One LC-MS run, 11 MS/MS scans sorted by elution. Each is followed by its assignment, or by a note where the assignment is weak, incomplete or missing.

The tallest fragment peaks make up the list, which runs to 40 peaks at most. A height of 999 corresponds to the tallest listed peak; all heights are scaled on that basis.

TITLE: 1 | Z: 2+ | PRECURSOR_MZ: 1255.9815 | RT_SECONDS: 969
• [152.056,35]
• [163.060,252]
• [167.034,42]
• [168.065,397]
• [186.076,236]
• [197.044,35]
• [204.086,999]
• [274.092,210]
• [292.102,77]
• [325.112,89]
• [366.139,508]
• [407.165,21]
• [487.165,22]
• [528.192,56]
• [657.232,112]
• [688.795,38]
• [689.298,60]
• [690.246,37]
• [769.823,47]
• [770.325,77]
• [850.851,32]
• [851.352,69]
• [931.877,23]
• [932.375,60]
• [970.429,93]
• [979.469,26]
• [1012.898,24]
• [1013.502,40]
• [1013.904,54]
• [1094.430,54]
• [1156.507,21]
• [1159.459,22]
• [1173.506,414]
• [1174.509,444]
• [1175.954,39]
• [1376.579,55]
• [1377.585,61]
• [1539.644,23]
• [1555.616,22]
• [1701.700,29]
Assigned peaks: none made
Top candidate: no confident match
Precursor neutral mass: 2509.948 Da

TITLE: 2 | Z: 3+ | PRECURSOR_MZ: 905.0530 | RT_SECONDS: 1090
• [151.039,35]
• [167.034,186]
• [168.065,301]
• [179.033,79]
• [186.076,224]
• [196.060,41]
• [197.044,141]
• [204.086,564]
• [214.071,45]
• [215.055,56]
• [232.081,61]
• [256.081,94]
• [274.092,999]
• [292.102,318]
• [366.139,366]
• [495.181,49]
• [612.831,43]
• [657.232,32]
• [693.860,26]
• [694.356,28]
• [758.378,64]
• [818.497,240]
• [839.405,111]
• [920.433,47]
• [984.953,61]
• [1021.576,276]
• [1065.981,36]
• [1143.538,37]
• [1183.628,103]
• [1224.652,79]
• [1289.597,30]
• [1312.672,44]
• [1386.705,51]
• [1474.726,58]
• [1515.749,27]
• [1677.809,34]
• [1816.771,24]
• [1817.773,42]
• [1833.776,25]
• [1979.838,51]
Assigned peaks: none made
Top candidate: unknown
Precursor neutral mass: 2712.137 Da

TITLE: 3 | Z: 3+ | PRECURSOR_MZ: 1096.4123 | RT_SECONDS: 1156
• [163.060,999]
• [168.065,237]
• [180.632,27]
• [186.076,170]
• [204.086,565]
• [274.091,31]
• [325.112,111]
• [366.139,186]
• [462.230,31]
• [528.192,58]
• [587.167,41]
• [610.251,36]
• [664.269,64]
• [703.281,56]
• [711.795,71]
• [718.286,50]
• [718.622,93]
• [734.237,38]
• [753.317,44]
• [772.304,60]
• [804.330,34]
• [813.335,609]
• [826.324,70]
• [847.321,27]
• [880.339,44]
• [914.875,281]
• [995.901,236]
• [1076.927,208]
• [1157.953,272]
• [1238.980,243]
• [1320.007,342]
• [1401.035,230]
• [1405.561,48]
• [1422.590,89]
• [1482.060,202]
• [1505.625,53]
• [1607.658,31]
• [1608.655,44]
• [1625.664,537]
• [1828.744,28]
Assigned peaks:
| m/z | ion |
|---|---|
| 462.230 | y4 |
| 587.167 | b4 |
| 734.237 | b5 +F |
| 847.321 | b6 +L |
| 168.065 | HexNAc-2H2O |
| 186.076 | HexNAc-H2O |
| 204.086 | HexNAc |
| 366.139 | HexHexNAc |
| 528.192 | Hex2HexNAc |
| 610.251 | Y2³⁺ |
| 664.269 | Y3³⁺ |
| 711.795 | Y0²⁺ |
| 718.286 | Y4³⁺ |
| 772.304 | Y5³⁺ |
| 813.335 | Y1²⁺ |
| 914.875 | Y2²⁺ |
| 995.901 | Y3²⁺ |
| 1076.927 | Y4²⁺ |
| 1157.953 | Y5²⁺ |
| 1422.590 | Y0 |
| 1625.664 | Y1 |
| 1828.744 | Y2 |
| 718.622 | Y4³⁺ M+1 |
Top candidate: C(+57.02)EC(+57.02)HFLNGTER, glycosylated (about 1865 Da of glycan, composition uncertain)
Match probability: 90%
Precursor neutral mass: 3286.215 Da

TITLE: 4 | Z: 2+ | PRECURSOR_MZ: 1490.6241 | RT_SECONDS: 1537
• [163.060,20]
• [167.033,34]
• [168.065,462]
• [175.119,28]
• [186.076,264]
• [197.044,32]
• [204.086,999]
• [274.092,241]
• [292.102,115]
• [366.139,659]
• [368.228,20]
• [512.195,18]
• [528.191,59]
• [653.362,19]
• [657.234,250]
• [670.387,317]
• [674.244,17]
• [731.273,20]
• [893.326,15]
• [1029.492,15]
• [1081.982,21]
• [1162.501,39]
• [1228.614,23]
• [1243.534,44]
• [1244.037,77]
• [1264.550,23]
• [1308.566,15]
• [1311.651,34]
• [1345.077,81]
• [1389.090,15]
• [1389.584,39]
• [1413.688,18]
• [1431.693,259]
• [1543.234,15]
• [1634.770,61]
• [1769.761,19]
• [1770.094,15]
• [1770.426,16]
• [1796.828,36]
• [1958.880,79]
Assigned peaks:
| m/z | ion |
|---|---|
| 175.119 | y1 +R |
| 670.387 | y6 |
| 368.228 | y3-NH3 |
| 653.362 | y6-NH3 |
| 168.065 | HexNAc-2H2O |
| 186.076 | HexNAc-H2O |
| 204.086 | HexNAc |
| 274.092 | NeuAc-H2O |
| 292.102 | NeuAc |
| 366.139 | HexHexNAc |
| 528.191 | Hex2HexNAc |
| 657.234 | HexHexNAcNeuAc |
| 1228.614 | Y0 |
| 1431.693 | Y1 |
| 1634.770 | Y2 |
| 1796.828 | Y3 |
| 1958.880 | Y4 |
Top candidate: ENISDPTSPLR carrying about 1752 Da of N-glycan of unsettled composition
Match probability: 90%
Precursor neutral mass: 2979.234 Da

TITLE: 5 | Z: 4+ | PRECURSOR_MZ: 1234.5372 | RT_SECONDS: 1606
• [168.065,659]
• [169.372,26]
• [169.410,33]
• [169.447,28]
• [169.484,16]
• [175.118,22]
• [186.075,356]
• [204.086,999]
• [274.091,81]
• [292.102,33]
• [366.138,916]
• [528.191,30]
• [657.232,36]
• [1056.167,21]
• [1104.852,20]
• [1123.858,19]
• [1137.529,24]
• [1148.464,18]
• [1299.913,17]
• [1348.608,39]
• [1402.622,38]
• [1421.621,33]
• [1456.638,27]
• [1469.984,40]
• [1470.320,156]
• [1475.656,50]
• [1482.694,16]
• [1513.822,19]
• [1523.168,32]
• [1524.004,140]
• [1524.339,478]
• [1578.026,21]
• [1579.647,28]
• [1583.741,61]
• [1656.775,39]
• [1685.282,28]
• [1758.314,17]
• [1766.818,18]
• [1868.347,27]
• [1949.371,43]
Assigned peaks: none made
Top candidate: no peptide assigned
Precursor neutral mass: 4934.120 Da

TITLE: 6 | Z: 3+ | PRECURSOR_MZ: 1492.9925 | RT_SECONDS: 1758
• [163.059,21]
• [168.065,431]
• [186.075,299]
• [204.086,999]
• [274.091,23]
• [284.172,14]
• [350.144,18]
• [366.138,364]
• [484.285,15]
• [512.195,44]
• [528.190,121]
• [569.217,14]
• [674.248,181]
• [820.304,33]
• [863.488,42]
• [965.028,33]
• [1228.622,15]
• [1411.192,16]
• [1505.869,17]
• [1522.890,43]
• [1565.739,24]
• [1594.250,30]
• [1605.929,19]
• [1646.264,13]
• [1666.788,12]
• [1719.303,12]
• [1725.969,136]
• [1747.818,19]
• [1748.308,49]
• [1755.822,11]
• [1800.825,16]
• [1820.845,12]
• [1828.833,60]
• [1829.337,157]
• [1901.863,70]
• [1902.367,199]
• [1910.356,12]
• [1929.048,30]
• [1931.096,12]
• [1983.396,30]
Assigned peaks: none made
Top candidate: no reliable match
Precursor neutral mass: 4475.956 Da

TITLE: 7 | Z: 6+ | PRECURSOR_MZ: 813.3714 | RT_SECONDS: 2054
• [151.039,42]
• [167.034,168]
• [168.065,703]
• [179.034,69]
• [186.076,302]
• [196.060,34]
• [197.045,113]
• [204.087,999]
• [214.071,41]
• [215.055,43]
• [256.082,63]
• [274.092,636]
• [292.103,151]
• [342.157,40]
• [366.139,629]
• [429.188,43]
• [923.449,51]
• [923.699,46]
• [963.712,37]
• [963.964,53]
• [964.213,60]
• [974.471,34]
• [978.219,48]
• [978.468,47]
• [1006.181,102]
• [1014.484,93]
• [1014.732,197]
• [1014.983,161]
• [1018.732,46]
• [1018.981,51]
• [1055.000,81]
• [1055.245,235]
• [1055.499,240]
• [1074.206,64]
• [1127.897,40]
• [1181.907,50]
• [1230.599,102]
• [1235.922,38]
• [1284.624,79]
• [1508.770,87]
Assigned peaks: none made
Top candidate: unidentified
Precursor neutral mass: 4874.185 Da

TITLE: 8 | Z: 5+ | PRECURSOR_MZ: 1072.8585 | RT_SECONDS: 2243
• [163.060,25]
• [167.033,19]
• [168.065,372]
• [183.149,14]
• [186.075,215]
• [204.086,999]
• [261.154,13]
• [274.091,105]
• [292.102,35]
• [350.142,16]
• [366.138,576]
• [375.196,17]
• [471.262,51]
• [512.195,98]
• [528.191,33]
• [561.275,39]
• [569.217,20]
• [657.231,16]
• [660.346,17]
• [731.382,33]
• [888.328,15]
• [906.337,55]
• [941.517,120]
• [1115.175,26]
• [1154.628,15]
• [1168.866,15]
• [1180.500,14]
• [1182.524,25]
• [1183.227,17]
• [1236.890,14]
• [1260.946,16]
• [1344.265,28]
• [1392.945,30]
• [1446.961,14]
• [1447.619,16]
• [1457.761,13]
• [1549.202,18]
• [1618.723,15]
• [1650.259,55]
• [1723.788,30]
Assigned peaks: none made
Top candidate: no peptide assigned
Precursor neutral mass: 5359.256 Da

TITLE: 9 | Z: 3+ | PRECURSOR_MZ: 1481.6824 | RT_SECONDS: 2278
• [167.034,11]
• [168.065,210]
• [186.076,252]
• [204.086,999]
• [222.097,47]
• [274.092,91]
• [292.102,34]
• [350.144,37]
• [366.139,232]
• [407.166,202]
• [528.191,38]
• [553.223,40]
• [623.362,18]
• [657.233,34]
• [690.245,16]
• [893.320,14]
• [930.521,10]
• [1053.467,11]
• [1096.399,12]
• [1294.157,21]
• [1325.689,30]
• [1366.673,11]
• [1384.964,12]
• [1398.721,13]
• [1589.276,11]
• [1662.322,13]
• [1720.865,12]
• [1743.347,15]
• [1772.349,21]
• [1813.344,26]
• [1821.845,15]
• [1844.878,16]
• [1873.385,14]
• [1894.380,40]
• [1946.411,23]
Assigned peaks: none made
Top candidate: unassigned
Precursor neutral mass: 4442.025 Da

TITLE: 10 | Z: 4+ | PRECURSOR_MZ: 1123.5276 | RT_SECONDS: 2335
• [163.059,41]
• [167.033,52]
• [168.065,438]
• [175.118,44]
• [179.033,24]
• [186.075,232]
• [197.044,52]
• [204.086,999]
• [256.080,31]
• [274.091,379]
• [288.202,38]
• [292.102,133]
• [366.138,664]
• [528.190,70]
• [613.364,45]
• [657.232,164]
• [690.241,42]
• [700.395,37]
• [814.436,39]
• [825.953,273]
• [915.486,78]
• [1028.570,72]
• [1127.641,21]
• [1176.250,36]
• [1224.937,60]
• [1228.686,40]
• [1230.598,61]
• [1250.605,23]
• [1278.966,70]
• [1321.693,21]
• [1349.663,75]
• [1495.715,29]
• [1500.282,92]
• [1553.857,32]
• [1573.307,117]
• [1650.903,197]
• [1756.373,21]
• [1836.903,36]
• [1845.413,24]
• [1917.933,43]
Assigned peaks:
| m/z | ion |
|---|---|
| 175.118 | y1 +R |
| 288.202 | y2 +L |
| 613.364 | y5 +PVE |
| 700.395 | y6 +S |
| 814.436 | y7 +N |
| 915.486 | y8 +T |
| 1028.570 | y9 +L |
| 1127.641 | y10 +V |
| 1228.686 | y11 +T |
| 1553.857 | y14 +PEV |
| 1650.903 | y15 +P |
| 825.953 | y15²⁺ |
| 168.065 | HexNAc-2H2O |
| 186.075 | HexNAc-H2O |
| 204.086 | HexNAc |
| 274.091 | NeuAc-H2O |
| 292.102 | NeuAc |
| 366.138 | HexHexNAc |
| 528.190 | Hex2HexNAc |
| 657.232 | HexHexNAcNeuAc |
| 1176.250 | Y4³⁺ |
| 1500.282 | Y1²⁺ |
| 1573.307 | Y1+Fuc²⁺ |
Top candidate: RSN(+1694.60)YTPITNVPPEVTVLTNSPVELR
Match probability: 90%
Formula: C188H308N38O87; Error: -0.7 ppm; Precursor neutral mass: 4490.081 Da; Order not shown by the fragments: R1-V10, P12-V14, P21-E23

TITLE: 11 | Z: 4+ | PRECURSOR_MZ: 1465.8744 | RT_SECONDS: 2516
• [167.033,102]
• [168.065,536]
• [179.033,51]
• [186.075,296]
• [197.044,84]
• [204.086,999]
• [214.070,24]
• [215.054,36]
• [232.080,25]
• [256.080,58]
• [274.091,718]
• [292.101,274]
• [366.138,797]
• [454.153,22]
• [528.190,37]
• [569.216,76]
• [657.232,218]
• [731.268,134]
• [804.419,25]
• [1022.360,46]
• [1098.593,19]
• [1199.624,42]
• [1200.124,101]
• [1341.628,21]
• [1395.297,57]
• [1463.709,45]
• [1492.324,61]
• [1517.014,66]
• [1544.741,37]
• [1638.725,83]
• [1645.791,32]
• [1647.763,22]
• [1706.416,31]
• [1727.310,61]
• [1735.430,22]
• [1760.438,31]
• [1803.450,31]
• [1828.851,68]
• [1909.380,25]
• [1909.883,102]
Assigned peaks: none made
Top candidate: no peptide assigned
Precursor neutral mass: 5859.468 Da

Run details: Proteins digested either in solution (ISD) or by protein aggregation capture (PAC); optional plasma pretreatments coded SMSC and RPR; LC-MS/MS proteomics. The enzyme used for digestion was trypsin. Fragmentation: HCD.